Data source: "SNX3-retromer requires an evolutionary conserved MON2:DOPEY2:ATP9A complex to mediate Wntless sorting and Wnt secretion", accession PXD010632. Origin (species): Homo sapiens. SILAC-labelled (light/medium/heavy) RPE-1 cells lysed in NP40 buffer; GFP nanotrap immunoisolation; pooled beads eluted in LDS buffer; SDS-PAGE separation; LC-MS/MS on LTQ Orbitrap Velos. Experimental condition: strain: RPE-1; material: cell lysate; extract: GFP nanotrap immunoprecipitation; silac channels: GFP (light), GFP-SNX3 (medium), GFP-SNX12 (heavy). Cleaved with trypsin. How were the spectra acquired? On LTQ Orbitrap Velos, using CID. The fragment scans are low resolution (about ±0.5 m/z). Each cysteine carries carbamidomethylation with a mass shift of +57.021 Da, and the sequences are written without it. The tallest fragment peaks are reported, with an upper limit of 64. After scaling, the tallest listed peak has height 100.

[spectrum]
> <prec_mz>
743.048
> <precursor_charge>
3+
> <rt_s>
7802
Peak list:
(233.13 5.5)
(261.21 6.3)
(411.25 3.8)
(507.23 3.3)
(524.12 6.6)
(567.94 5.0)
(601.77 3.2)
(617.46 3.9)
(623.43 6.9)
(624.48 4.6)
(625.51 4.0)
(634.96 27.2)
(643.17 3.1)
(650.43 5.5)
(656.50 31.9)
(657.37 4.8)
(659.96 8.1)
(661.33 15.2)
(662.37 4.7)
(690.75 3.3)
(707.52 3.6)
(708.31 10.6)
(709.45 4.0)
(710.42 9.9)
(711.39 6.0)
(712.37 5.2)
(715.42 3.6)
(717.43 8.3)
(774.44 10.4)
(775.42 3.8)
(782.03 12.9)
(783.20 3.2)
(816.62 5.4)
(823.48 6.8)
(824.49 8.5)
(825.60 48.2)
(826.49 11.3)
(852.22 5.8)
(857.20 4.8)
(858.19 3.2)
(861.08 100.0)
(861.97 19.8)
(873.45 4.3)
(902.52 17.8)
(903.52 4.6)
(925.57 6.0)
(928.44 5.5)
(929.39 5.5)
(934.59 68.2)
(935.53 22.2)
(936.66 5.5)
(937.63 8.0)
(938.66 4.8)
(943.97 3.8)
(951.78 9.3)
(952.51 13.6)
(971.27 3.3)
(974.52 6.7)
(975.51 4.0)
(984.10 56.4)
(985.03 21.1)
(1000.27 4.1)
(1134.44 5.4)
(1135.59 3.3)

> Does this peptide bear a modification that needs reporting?
Yes, report oxidation on M4 and a heavy SILAC label on R19.

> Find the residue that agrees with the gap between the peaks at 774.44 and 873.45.
The spacing comes out at 99.01. That corresponds to valine (V), residue mass 99.07.

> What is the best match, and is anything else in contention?
- FLVM(ox)ASEDALCTVLHLTER(+6) [confident, 99%]

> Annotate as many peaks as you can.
{"411.25": "y3 +TER(+6)", "661.33": "y5 +HL", "774.44": "y6 +L", "873.45": "y7 +V", "974.52": "y8 +T", "1134.44": "y9 +C", "567.94": "y9^2", "659.96": "y11^2 +AL", "717.43": "y12^2 +D", "782.03": "y13^2 +E", "825.60": "y14^2 +S", "861.08": "y15^2 +A", "934.59": "y16^2 +M(ox)", "984.10": "y17^2 +V", "656.50": "y17^3", "261.21": "b2 +FL", "708.31": "y12-H2O^2", "233.13": "a2", "662.37": "y5 iso1", "775.42": "y6 iso1", "975.51": "y8 iso1", "1135.59": "y9 iso1"}

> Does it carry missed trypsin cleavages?
It has none.